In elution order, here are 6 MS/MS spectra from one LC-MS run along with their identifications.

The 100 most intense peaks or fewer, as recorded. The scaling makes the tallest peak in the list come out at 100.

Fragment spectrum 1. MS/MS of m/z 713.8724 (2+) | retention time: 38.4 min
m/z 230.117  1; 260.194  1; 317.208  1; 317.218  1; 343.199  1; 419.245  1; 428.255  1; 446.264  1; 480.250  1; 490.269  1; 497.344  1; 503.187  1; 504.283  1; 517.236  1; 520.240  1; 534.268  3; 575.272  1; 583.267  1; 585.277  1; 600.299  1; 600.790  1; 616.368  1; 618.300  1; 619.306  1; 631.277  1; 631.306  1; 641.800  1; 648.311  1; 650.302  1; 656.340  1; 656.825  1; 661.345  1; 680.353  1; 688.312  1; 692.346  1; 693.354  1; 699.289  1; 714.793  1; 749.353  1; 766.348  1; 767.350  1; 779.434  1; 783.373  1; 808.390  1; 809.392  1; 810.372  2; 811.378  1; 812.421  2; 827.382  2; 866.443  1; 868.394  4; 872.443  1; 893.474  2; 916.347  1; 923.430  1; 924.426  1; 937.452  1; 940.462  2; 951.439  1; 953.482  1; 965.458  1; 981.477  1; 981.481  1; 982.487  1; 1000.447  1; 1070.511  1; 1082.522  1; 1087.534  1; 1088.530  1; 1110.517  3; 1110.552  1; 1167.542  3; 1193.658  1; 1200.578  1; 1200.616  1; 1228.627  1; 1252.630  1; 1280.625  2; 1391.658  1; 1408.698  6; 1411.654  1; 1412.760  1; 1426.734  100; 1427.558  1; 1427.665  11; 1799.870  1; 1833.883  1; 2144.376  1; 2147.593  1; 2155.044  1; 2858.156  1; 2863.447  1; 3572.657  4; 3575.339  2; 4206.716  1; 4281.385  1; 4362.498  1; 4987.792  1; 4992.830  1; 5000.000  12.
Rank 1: RVYDNYGLEGLK
Estimated confidence: 90%
Formula: C64H99N17O20
Precursor mass error: +3.5 ppm
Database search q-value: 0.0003
Source protein: Uncharacterized protein (XAT740_LOCUS41434, A0A815VDC7)
Position in protein: 61-72
Fragment annotation:
260.194,y2
317.218,y3
446.264,y4
616.368,y6
779.434,y7
893.474,y8
419.245,b3
534.268,b4
648.311,b5
868.394,b7
981.477,b8
1110.517,b9
1167.542,b10
1280.625,b11
428.255,y4-H2O
1252.630,y11-H2O
517.236,b4-NH3
631.277,b5-NH3
575.272,b10-H2O²⁺
953.482,a8
1082.522,a9
1426.734,prec
982.487,b8+i

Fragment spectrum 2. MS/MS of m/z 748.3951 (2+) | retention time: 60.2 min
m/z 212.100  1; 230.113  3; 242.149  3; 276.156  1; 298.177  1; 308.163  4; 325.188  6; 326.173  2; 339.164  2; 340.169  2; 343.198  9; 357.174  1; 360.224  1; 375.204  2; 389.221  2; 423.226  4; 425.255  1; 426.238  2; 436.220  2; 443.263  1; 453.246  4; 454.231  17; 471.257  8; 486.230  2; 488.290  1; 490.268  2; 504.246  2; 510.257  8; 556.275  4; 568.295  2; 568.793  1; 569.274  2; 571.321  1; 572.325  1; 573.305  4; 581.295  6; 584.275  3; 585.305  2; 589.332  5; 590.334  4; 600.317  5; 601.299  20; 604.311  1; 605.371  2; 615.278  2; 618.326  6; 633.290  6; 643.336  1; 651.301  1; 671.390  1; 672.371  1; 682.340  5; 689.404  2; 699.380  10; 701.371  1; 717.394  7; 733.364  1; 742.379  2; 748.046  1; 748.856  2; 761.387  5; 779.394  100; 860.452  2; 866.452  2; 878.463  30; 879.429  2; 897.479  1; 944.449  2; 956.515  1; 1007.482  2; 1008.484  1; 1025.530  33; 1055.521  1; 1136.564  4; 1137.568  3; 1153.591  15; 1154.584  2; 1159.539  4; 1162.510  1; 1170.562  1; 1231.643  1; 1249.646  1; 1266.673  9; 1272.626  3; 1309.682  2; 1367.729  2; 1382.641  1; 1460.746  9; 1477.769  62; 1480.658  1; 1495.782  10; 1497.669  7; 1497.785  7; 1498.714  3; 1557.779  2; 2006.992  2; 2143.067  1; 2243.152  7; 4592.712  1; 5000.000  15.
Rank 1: QTLQFVPTATFDK
Estimated confidence: 99%
Formula: C69H106N16O21
Precursor mass error: +2.5 ppm
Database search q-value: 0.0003
Fragment annotation:
510.257,y4
581.295,y5
682.340,y6
779.394,y7
878.463,y8
1025.530,y9
1153.591,y10
1266.673,y11
1367.729,y12
230.113,b2
343.198,b3
471.257,b4
618.326,b5
717.394,b6
761.387,y7-H2O
860.452,y8-H2O
1136.564,y10-NH3
568.295,y10-H2O²⁺
1249.646,y11-NH3
212.100,b2-H2O
325.188,b3-H2O
326.173,b3-NH3
453.246,b4-H2O
454.231,b4-NH3
600.317,b5-H2O
601.299,b5-NH3
699.380,b6-H2O
897.479,b8-H2O
443.263,a4
590.334,a5
689.404,a6
1495.782,prec
242.149,int(LQ)
298.177,int(VPT)
375.204,int(QFV)
389.221,int(LQF)
488.290,int(LQFV)
490.268,int(TLQF)
633.290,int(PTATFD)
568.793,y10-H2O²⁺+i
1137.568,y10-NH3+i
1154.584,y10+i

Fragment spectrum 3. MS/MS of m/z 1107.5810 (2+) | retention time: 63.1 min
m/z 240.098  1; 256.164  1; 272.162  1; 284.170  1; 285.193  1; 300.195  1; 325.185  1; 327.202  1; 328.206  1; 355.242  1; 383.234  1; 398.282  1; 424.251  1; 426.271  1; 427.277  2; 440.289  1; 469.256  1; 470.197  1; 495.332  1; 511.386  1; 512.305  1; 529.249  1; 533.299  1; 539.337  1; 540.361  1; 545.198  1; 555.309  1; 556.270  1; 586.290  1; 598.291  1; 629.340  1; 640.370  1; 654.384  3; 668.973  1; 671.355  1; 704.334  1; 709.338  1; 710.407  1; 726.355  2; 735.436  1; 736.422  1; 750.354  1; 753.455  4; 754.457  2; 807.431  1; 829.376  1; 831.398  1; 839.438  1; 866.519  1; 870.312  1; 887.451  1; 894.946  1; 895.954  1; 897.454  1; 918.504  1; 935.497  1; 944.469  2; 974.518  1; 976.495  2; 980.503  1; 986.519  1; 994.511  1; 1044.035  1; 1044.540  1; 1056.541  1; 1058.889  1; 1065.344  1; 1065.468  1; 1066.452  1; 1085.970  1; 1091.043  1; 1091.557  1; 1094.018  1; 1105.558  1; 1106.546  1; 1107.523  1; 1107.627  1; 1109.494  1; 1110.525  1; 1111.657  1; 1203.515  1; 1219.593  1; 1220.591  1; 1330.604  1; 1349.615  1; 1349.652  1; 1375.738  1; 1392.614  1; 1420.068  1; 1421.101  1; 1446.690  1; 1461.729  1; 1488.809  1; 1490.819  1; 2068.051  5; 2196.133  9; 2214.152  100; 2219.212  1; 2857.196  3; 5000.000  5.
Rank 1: AAIAVLDVIENEHLQENAHK
Estimated confidence: 90%
Formula: C96H156N28O32
Precursor mass error: +1.5 ppm
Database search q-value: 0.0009
Fragment annotation:
284.170,y2
469.256,y4
598.291,y5
726.355,y6
839.438,y7
976.495,y8
1105.558,y9
1219.593,y10
1461.729,y12
894.946,y15²⁺
944.469,y16²⁺
256.164,b3
327.202,b4
426.271,b5
654.384,b7
753.455,b8
1375.738,b13
1488.809,b14
2068.051,b19
709.338,y6-NH3
1330.604,y11-H2O
935.497,y16-H2O²⁺
735.436,b8-H2O
2214.152,prec
754.457,b8+i
1220.591,y10+i

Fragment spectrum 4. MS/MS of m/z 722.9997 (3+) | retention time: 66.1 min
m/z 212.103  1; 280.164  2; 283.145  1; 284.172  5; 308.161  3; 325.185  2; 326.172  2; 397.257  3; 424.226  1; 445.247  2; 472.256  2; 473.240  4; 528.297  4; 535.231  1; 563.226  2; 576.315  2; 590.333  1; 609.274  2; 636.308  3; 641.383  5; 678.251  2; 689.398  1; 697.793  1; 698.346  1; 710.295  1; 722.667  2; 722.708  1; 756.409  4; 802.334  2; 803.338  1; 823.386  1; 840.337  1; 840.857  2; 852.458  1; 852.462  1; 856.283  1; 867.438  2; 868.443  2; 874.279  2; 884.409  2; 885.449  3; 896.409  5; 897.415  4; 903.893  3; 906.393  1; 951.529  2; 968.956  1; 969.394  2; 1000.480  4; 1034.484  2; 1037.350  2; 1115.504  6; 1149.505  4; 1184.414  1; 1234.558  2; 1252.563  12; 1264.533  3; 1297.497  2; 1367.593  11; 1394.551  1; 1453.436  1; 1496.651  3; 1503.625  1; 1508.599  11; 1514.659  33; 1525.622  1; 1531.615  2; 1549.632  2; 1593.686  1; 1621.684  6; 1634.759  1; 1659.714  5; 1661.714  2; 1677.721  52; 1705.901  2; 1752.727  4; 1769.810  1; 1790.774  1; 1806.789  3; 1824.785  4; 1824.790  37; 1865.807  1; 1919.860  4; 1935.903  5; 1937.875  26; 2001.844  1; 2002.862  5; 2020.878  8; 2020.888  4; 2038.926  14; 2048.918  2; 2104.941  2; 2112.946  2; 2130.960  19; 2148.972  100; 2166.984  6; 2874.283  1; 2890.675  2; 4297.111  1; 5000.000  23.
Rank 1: QTLFYFDHDDEDIMLHK
Estimated confidence: 99%
Formula: C98H139N23O31S
Precursor mass error: +2.1 ppm
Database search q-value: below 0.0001
Source protein: type I protein arginine methyltransferase (BJG266_LOCUS6586, A0A813NPX4)
Position in protein: 314-330
Fragment annotation:
284.172,y2
397.257,y3
528.297,y4
641.383,y5
756.409,y6
885.449,y7
1000.480,y8
1115.504,y9
1252.563,y10
1367.593,y11
1514.659,y12
1677.721,y13
1824.790,y14
1937.875,y15
2038.926,y16
2020.878,b16
867.438,y7-H2O
1234.558,y10-H2O
1496.651,y12-H2O
1659.714,y13-H2O
1806.789,y14-H2O
903.893,y14-H2O²⁺
1919.860,y15-H2O
212.103,b2-H2O
325.185,b3-H2O
326.172,b3-NH3
472.256,b4-H2O
473.240,b4-NH3
636.308,b5-NH3
1034.484,b8-H2O
1149.505,b9-H2O
1264.533,b10-H2O
1394.551,b11-NH3
1508.599,b12-H2O
1621.684,b13-H2O
1752.727,b14-H2O
1865.807,b15-H2O
2002.862,b16-H2O
2166.984,prec
424.226,int(LFY)
563.226,int(YFDH)

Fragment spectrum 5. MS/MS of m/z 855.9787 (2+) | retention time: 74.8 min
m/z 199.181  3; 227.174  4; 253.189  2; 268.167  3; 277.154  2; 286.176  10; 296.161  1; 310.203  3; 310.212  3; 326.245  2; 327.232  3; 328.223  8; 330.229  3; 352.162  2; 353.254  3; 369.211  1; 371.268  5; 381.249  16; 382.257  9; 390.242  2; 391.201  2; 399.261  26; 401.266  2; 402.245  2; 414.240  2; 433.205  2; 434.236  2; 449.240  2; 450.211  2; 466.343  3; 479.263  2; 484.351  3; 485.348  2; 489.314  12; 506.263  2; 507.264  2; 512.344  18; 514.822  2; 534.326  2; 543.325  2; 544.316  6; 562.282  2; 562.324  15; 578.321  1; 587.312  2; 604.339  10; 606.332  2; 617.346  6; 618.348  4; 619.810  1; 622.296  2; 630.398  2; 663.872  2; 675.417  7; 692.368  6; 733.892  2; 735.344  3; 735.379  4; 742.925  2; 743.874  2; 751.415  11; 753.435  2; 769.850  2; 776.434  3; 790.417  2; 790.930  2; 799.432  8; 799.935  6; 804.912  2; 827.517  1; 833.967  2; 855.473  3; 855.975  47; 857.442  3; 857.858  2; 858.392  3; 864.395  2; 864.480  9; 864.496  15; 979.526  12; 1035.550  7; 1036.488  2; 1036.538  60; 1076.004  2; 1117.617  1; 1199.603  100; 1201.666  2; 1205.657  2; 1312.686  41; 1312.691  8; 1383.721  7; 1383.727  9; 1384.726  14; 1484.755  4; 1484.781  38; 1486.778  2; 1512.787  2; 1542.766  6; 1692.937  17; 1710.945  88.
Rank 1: ILTAIYGDIFDVSKR
Estimated confidence: 99%
Formula: C79H127N19O23
Precursor mass error: +4.5 ppm
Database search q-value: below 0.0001
Source protein: Cytochrome b5 heme-binding domain-containing protein (XAT740_LOCUS5882, A0A813WPU9)
Position in protein: 95-109
Fragment annotation:
390.242,y3
489.314,y4
604.339,y5
751.415,y6
864.496,y7
979.526,y8
1036.538,y9
1199.603,y10
1312.691,y11
1383.727,y12
692.368,y12²⁺
1484.781,y13
799.432,y14²⁺
227.174,b2
328.223,b3
399.261,b4
512.344,b5
675.417,b6
587.312,y5-NH3
733.892,y13-H2O²⁺
790.417,y14-H2O²⁺
790.930,y14-NH3²⁺
310.212,b3-H2O
381.249,b4-H2O
199.181,a2
371.268,a4
484.351,a5
855.975,prec²⁺
1710.945,prec
268.167,int(LTA-H2O)
277.154,int(IY)
286.176,int(LTA)
433.205,int(GDIF)
449.240,int(TAIY)
799.935,y14²⁺+i
1384.726,y12+i

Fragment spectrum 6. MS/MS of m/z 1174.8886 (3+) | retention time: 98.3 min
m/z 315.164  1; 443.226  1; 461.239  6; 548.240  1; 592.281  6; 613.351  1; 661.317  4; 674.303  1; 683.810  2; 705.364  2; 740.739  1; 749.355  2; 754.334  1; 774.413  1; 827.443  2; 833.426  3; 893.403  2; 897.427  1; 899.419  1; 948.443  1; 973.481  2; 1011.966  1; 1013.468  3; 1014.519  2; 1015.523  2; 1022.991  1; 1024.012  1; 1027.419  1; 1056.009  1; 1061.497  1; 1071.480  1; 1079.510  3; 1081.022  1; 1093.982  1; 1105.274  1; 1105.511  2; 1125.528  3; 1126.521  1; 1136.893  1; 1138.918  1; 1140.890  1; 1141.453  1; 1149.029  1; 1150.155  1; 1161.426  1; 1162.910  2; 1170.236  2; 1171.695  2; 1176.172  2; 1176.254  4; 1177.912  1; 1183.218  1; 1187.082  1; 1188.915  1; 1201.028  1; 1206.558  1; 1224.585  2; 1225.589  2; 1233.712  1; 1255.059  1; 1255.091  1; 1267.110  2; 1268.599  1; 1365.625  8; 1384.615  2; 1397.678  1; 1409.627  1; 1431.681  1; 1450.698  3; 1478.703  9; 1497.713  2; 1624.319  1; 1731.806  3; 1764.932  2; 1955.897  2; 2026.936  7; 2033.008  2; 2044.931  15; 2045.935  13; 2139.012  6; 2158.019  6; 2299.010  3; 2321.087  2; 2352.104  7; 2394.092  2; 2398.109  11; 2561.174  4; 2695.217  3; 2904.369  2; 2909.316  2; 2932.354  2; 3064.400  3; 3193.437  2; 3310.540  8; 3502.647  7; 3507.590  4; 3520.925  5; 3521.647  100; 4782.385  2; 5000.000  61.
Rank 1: LTHTGEDGFMLYIPSEYALC[+57.0215]VYEQLMEQGK
Estimated confidence: 90%
Formula: C157H236N36O50S3
Precursor mass error: +7.0 ppm
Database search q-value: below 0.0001
Fragment annotation:
461.239,y4
592.281,y5
705.364,y6
833.426,y7
1125.528,y9
1224.585,y10
1384.615,y11
1497.713,y12
749.355,y12²⁺
1731.806,y14
2044.931,y17
1022.991,y17²⁺
2158.019,y18
1079.510,y18²⁺
2321.087,y19
754.334,b7
1365.625,b12
1478.703,b13
1013.468,b18²⁺
2139.012,b19
2299.010,b20
2398.109,b21
2561.174,b22
1409.627,b24²⁺
315.164,y3-NH3
443.226,y4-H2O
683.810,y11-H2O²⁺
2026.936,y17-H2O
2695.217,y22-NH3
674.303,b12-H2O²⁺
1450.698,a13
661.317,int(PSEYAL)
1225.589,y10+i
2045.935,y17+i

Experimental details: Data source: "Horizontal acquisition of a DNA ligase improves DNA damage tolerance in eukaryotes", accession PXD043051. Origin (species): Adineta vaga. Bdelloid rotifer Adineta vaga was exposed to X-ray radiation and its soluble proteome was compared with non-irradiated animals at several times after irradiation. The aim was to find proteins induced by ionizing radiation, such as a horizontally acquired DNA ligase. Recorded for this sample: material: whole animal soluble protein extract. Enzymatic digestion was performed using trypsin. Measured on timsTOF Pro.